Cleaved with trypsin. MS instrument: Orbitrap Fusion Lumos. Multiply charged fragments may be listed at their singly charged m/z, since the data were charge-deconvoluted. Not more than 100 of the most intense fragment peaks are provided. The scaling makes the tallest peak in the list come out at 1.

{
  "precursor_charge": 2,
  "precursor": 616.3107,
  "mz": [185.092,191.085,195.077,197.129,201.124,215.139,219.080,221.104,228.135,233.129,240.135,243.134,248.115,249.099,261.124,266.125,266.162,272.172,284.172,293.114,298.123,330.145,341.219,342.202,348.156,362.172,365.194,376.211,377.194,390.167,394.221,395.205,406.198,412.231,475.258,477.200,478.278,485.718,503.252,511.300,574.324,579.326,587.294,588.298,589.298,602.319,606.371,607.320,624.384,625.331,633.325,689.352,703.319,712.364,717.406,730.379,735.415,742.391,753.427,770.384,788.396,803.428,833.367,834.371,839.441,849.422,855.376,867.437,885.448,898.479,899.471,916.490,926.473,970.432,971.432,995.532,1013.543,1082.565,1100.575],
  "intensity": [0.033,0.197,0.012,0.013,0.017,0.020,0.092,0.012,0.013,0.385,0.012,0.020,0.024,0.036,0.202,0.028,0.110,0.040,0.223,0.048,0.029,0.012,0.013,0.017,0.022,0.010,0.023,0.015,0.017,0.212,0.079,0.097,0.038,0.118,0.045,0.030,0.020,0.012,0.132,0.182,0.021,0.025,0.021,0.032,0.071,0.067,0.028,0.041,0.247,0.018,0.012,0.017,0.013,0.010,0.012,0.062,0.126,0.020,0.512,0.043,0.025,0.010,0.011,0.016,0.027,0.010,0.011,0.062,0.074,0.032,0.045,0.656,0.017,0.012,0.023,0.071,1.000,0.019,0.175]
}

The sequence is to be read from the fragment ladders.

For precursor m/z 616.3107 and charge 2+: neutral mass 1230.607 Da.

y fragments, read from the C-terminus, starting with one water and one proton (19.018):
y2 284.172: +265.154 = a gap, perhaps H + K
y3 412.231: +128.059 = Q
y4 511.300: +99.069 = V
y5 624.384: +113.084 = L/I
y6 753.427: +129.043 = E
y7 916.490: +163.063 = Y
y8 1013.543: +97.053 = P
y9 1100.575: +87.032 = S
Mass difference, last y ion to MH+: 131.04 = M

Reading, N- to C-terminus: MSPYELVQ<gap 265.154> (unresolved stretches are given as masses). I and L are not distinguished.

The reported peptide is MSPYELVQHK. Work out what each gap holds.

265.154 = HK (calculated 265.154)
Whole peptide: calculated 1230.607 Da, measured 1230.607.

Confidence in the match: 99%
Peak labels: 185.092 -> SP internal, 191.085 -> a2, 215.139 -> EL-CO internal, 219.080 -> b2, 228.135 -> VQ internal, 233.129 -> PY-CO internal, 243.134 -> EL internal, 261.124 -> PY internal, 266.125 -> QH internal, 266.162 -> y2-H2O, 284.172 -> y2, 293.114 -> YE internal, 298.123 -> b3-H2O, 330.145 -> SPY-H2O internal, 341.219 -> LVQ internal, 342.202 -> ELV internal, 348.156 -> SPY internal, 365.194 -> VQH internal, 390.167 -> PYE internal, 394.221 -> y3-H2O, 395.205 -> y3-NH3, 406.198 -> YEL internal, 412.231 -> y3, 477.200 -> SPYE internal, 478.278 -> LVQH internal, 503.252 -> PYEL internal, 511.300 -> y4, 602.319 -> PYELV internal, 624.384 -> y5, 703.319 -> b6-H2O, 730.379 -> PYELVQ internal, 735.415 -> y6-H2O, 753.427 -> y6, 898.479 -> y7-H2O, 899.471 -> y7-NH3, 916.490 -> y7, 995.532 -> y8-H2O, 1013.543 -> y8, 1082.565 -> y9-H2O, 1100.575 -> y9